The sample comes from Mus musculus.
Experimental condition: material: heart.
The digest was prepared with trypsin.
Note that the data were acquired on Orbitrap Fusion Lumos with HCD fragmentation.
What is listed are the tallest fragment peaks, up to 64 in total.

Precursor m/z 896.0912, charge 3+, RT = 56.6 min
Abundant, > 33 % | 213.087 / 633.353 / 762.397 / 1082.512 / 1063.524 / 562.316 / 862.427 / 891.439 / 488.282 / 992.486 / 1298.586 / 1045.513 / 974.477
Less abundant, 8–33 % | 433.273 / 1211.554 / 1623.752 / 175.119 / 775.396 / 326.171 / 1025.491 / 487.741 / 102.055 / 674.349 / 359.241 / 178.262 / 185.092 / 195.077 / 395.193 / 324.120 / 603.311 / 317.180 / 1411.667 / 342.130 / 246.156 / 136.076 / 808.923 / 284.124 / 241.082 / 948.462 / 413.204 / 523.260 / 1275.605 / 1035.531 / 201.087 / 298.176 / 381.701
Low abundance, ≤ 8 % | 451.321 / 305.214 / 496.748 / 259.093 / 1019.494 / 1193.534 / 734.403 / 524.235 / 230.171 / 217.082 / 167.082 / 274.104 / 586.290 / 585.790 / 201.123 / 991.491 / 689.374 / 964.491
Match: (+304.21)-QEAEETAPDLSEGYSTADELAR - 99%
Formula: C106[13C]7H177N27[15N]2O46
Explained intensity: 85%
Bonds covered: 20 of 21
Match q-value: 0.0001
Source protein: Obscurin (Obscn, A2AAJ9)
Protein positions: 5722-5743
Organism: Mus musculus
Measured neutral mass: 2685.252 Da
Stretches of unproven order: P8-D9
Fragment annotation: 102.055 E immonium; 136.076 Y immonium; 175.119 y(1); 185.092 internal PD-CO; 201.087 internal EA; 201.123 internal LS; 213.087 internal PD; 217.082 internal SE; 241.082 internal EE-H2O; 246.156 y(2); 259.093 internal EE; 274.104 internal SEG; 284.124 internal APD; 305.214 whole tag; 326.171 internal PDL; 359.241 y(3); 413.204 internal PDLS; 433.273 b(1); 488.282 y(4); 562.316 b(2); 603.311 y(5); 633.353 b(3); 674.349 y(6); 734.403 a(4); 762.397 b(4); 775.396 y(7); 862.427 y(8); 891.439 b(5); 964.491 a(6); 974.477 b(6)-H2O; 992.486 b(6); 1025.491 y(9); 1035.531 a(7); 1045.513 b(7)-H2O; 1063.524 b(7); 1082.512 y(10); 1193.534 y(11)-H2O; 1211.554 y(11); 1275.605 b(9); 1298.586 y(12); 1411.667 y(13); 1623.752 y(15)